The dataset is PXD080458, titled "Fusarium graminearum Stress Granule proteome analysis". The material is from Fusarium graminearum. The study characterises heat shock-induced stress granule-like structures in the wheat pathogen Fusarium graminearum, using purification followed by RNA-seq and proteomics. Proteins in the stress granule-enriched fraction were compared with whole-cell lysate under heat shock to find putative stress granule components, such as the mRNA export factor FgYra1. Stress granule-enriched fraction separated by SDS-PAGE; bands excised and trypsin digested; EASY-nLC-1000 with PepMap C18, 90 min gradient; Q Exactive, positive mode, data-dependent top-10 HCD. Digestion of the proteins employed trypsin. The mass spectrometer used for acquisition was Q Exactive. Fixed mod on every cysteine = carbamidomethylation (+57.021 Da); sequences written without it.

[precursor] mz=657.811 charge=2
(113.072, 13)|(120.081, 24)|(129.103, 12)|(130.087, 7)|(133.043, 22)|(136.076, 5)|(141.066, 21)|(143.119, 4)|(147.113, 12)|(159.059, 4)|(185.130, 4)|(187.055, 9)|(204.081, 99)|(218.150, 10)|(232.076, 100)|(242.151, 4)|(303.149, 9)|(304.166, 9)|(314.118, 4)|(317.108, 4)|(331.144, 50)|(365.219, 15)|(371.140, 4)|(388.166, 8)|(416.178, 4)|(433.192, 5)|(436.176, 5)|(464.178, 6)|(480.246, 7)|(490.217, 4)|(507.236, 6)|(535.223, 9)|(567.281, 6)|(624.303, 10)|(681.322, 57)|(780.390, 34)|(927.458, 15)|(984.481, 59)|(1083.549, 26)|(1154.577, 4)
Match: CAVGFVGGSDFAK
Conf.: 99%
Other candidates: none
Mods: only the fixed ones; Chemical formula: C58H87N15O18S; Share of listed intensity explained: 84%; Backbone bonds with an ion: 12 of 12; Order not shown by the fragments: none
Ion assignments:
120.081  immonium F
129.103  y1-H2O+
130.087  y1-NH3+
133.043  a1+
147.113  y1+
204.081  a2+
218.150  y2+
232.076  b2+
303.149  a3+
304.166  VGF internal
317.108  GGSD internal
331.144  b3+
365.219  y3+
388.166  b4+
480.246  y4+
567.281  y5+
624.303  y6+
681.322  y7+
780.390  y8+
927.458  y9+
984.481  y10+
1083.549  y11+
1154.577  y12+